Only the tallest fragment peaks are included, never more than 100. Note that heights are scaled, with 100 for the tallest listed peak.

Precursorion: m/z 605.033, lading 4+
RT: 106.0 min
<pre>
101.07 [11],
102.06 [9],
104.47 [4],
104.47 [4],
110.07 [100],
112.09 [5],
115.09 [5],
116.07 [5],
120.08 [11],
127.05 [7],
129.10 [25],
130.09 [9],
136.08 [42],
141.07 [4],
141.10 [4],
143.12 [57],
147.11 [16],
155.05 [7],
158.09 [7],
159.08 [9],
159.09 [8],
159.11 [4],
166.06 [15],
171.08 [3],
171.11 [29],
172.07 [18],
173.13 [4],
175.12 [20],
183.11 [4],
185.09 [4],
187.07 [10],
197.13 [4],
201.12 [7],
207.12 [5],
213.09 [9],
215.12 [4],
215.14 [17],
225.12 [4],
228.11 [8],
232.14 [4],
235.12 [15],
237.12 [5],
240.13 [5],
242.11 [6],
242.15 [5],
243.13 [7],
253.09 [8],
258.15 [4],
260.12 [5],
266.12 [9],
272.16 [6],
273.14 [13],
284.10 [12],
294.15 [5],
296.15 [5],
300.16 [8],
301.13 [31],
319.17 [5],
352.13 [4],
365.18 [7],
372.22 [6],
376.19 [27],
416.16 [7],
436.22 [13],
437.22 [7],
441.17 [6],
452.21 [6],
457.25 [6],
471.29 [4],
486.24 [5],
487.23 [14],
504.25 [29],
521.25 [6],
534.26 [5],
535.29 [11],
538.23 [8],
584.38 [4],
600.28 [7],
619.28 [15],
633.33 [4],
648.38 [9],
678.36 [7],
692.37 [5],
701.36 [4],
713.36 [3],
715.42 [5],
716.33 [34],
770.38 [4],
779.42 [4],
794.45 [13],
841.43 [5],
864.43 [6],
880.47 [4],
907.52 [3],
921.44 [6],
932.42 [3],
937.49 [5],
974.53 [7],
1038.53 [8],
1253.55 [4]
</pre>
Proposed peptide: YHDALLGAHWPHSTDPDQGSGR
Match confidence: 0.99
PTMs: none
Cleavages seen: 15 of 21
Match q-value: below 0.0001
Species: Bordetella bronchiseptica
Precursor neutral mass: 2416.103 Da
Explained peaks: y1+ 175.12, y2+ 232.14, y3+ 319.17, y4+ 376.19, y5+ 504.25, y6+ 619.28, y7+ 716.33, y9+ 932.42, y12+ 1253.55, b2+ 301.13, b3+ 416.16, b5+ 600.28, b6+ 713.36, b7+ 770.38, b8+ 841.43, y1-NH3+ 158.09, y5-H2O+ 486.24, y5-NH3+ 487.23, a2+ 273.14, internal LGA 242.15, internal GAH 266.12, internal DAL 300.16, internal HDAL 437.22, internal HSTD 441.17, internal GAHW 452.21, internal PHSTD 538.23, imm. Q 101.07, imm. H 110.07, imm. R-NH3 112.09, imm. Y 136.08, imm. W 159.09
Another precursor seems to contribute: AVTGTMLVAAM[Oxidation]K/2 at m/z 604.83, with y1+ 147.11, b2+ 171.11, b3+ 272.16, y2+ 294.15, y3+ 365.18, y4+ 436.22, y5+ 535.29, y8+ 880.47, y10+ 1038.53

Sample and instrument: Derived from Bordetella bronchiseptica. Sample details: material: cells; medium: Stainer-Scholte medium. Proteolytic enzyme: trypsin. Instrument: Q Exactive.